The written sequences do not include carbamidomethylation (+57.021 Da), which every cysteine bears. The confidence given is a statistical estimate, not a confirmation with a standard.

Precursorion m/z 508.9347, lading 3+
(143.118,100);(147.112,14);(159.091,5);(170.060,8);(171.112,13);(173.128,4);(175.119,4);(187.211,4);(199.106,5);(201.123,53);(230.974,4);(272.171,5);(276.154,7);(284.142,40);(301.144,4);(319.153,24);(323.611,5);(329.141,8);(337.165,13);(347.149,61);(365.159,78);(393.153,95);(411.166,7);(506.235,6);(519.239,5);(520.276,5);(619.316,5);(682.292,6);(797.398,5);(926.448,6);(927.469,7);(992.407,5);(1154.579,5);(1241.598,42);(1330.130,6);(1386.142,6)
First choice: GIISDLEDHVAVEK [firm, 99%]
Modified residues: none
Formula: C66H109N17O24
Theoretical neutral mass: 1523.7831 Da
Precursor mass error: -0.6 ppm
Explained intensity: 29%
Bonds covered: 7 of 13
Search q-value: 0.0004
From protein: protein-synthesizing GTPase (tufm-2, G5EDF5)
Location: 416-429
Observed mass: 1523.782 Da
Order not fixed by the main ion series: G1-I2, E7-V12
Explained peaks:
- 143.118: a2+
- 147.112: y1+
- 171.112: b2+
- 276.154: y2+
- 520.276: y9++
- 926.448: y8+
- 1154.579: y10+
- 1241.598: y11+

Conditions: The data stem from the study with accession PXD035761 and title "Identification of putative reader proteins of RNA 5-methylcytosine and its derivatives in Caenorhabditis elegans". The material is from Caenorhabditis elegans. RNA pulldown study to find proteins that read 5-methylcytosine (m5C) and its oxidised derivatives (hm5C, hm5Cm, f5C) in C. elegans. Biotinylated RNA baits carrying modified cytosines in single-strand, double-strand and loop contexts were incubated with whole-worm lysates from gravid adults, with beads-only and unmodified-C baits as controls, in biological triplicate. Sample details: material: whole worm lysate, RNA bait pulldown; time: gravid adult; medium: NGM plates with E. coli HB101. The protein sample was treated with trypsin for digestion. The instrument used was Q Exactive. The software merged each recognised isotope cluster into one peak at charge 1.